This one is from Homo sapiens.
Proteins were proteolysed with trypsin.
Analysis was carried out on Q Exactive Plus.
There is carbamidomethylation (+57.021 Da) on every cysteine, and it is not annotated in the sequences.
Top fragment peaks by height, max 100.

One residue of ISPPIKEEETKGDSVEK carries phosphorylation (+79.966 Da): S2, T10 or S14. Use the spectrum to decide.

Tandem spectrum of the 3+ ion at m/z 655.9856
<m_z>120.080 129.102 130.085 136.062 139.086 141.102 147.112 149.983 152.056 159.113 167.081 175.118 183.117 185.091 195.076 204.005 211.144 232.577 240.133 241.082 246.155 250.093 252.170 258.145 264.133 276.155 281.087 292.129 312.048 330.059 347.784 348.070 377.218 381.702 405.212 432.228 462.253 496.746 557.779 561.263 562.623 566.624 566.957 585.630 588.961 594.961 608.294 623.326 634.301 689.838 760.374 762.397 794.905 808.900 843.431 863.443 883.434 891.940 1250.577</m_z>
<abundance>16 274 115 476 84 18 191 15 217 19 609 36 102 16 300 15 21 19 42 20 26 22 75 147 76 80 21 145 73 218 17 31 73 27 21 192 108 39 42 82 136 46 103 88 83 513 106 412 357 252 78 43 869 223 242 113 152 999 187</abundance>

Position of the modification: S2. Written out: IS[Phospho]PPIKEEETKGDSVEK. With the modification on S2 there is a fit to y12(2+) at 689.838, y14(2+) at 794.905 and y15(2+) at 843.431; with it on T10 there is not. S2 fits y6 at 634.301, y12(2+) at 689.838 and y14(2+) at 794.905; the alternative, S14, fails to.

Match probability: 0.99
Peak assignments:
794.91  y14(2+)
623.33  parent-H3PO4(3+)
634.30  y6
129.10  y1-H2O
689.84  y12(2+)
843.43  y15(2+)
432.23  y8(2+)
147.11  y1
1250.58  y11
258.15  y2-H2O
562.62  y15(3+)
130.09  y1-NH3
863.44  y8
462.25  y4
561.26  y10(2+)
276.16  y2
377.22  b4-H3PO4
762.40  y7
496.75  y9(2+)
381.70  y7(2+)
281.09  b2